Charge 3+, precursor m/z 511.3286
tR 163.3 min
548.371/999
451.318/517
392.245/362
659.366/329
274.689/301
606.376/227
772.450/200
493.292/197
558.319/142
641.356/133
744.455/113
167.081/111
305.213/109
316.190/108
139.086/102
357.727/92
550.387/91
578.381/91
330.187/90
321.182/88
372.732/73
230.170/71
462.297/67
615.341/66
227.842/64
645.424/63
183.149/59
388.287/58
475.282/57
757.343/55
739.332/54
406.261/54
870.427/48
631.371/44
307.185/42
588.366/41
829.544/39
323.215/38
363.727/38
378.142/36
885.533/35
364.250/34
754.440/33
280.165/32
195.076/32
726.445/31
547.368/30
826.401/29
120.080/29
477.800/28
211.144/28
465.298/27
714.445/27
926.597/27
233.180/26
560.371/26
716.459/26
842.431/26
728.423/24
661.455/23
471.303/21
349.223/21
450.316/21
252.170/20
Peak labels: 451.318 [y1] | 550.387 [y2] | 716.459 [y4] | 829.544 [y5] | 926.597 [y6] | 406.261 [b1] | 493.292 [b2] | 606.376 [b3] | 885.533 [b6] | 475.282 [b2-H2O] | 588.366 [b3-H2O] | 465.298 [a2] | 578.381 [a3] | 280.165 [int. PLS(-18.01)] | 305.213 [tag ion]
Peptide call: (+304.21)-TSLPLS(-18.01)PVK(+304.21)
Posterior probability: 0.85
Lower-ranked matches: none found
Modifications: a TMTpro tag on the N-terminus, dehydration on S6 and a TMTpro tag on K9 | Formula: C59[13C]14H124N12[15N]4O18 | Calculated mass: 1530.9631 Da | Precursor error: +0.6 ppm | Cleavages seen: 8 of 8 | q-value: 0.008 | Source protein: Ankyrin repeat and LEM domain-containing protein 2 (ANKLE2, Q86XL3) | Measured neutral mass: 1530.964 Da

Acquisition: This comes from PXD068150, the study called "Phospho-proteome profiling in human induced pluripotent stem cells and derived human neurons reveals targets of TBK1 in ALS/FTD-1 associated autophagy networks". Sample: Homo sapiens. Sample details: method: TMTpro 18-plex, Orbitrap HCD MS2. The proteins had been digested by trypsin. The experiment used HCD for fragmentation.